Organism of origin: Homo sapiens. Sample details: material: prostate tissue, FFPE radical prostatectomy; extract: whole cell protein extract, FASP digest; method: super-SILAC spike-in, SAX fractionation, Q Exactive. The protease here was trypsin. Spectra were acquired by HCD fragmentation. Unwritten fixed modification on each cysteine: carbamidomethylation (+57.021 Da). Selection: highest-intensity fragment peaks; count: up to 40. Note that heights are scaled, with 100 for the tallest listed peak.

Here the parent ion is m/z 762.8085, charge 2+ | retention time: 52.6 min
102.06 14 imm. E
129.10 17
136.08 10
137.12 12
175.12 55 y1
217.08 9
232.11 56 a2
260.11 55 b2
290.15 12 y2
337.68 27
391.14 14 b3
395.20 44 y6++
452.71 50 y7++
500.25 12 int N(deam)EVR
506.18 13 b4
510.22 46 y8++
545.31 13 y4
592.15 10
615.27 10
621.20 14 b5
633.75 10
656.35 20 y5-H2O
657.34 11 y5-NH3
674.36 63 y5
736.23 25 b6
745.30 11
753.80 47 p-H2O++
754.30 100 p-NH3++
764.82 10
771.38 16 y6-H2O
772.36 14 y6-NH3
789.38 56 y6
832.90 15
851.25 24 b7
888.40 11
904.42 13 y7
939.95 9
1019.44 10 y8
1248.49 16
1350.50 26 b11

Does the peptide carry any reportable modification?
Yes, it has deamidation on N7.

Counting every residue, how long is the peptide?
A total of 12 residues.

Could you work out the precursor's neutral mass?
In daltons, 1523.602, from (m/z − 1.00728) × 2.

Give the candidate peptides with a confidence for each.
{"CVMDDDN(deam)EVRDR": 0.99}

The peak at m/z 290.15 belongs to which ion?
Identity of m/z 290.15: y2 - the last 2 residues (DR), charge 1+.

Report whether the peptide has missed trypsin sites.
1 skipped, after R10.

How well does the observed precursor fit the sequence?
With a calculated m/z of 762.8063, the error comes to +2.9 ppm.